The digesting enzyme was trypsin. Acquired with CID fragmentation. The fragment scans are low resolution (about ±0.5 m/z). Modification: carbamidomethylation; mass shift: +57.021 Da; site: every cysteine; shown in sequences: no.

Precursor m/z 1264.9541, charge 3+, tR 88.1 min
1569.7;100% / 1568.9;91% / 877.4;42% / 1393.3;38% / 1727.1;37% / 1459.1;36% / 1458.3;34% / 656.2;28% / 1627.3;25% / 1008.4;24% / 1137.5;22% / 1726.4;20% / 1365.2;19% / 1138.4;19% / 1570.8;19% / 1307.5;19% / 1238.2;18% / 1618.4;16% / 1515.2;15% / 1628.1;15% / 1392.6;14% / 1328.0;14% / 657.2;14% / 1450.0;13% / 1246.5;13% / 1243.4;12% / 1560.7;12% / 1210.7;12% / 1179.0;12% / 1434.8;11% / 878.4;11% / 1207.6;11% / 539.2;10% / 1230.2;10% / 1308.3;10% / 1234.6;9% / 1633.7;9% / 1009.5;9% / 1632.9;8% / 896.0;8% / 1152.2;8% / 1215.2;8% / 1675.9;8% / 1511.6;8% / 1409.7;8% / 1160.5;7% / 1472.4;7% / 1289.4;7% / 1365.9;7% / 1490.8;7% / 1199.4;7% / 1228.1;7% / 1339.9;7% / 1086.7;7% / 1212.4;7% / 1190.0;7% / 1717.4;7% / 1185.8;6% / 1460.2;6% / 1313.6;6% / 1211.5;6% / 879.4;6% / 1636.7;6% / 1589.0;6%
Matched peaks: y5 at 539.2; y8 at 877.4; y9 at 1008.4; y10 at 1137.5; y12 at 1307.5; y27^2 at 1568.9; b6 at 656.2; b13 at 1490.8; b21^2 at 1243.4; b23^2 at 1328.0; b24^2 at 1392.6; b25^2 at 1458.3; b28^2 at 1627.3; b29^2 at 1675.9; b30^2 at 1726.4; b30-H2O^2 at 1717.4; y28^2 or b28-H2O^2 at 1618.4; b6+i at 657.2; y8+i at 878.4; y9+i at 1009.5; y10+i at 1138.4; y12+i at 1308.3
Candidates, best first: {"KAEEVVPPAMYQFSQYVCQQTGLEMPQLPTPPK as its M+1 isotope": "90%"}
Modified residues: only the fixed ones
Monoisotopic mass: 3790.8409 Da
Explained intensity: 44%
Order not shown by the fragments: K1-V6, P7-F13, S14-T21, G22-L23, P26-L28, P31-K33